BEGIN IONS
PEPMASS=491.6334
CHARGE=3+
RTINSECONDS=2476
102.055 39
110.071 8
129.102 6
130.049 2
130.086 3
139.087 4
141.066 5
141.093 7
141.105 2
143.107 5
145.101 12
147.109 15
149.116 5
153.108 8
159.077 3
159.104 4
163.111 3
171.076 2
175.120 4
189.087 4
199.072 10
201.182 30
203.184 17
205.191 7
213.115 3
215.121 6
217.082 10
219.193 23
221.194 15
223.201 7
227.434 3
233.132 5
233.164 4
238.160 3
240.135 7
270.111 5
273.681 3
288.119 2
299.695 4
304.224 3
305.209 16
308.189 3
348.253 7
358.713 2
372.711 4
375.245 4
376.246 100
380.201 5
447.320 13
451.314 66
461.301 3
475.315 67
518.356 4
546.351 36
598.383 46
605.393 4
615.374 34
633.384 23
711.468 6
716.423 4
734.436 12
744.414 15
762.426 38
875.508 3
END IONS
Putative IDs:
- [iTRAQ8plex]-AVASEIFK[iTRAQ8plex] (99%)
Share of listed intensity explained: 67% | Backbone bonds with an ion: 7 of 7 | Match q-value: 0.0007
Marked peaks: [(376.25, "b1"), (475.32, "b2"), (451.31, "y1"), (598.38, "y2"), (102.06, "immonium E"), (762.43, "b5"), (546.35, "b3"), (615.37, "b4-H2O"), (633.38, "b4"), (305.21, "cleaved tag"), (744.41, "b5-H2O"), (447.32, "a2"), (217.08, "SE internal"), (199.07, "SE-H2O internal"), (348.25, "a1"), (711.47, "y3"), (141.07, "AS-H2O internal"), (189.09, "SE-CO internal"), (299.70, "y2^2"), (518.36, "a3"), (159.08, "AS internal"), (875.51, "b6"), (288.12, "ASE internal")]

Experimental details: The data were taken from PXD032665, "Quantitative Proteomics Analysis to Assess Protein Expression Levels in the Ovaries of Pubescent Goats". The sample was sourced from Capra hircus. The sample: strain: Anhui white goat; material: ovary; itraq mix: prepubertal and pubertal ovaries. For digestion, trypsin was used. Acquisition was done on Q Exactive HF.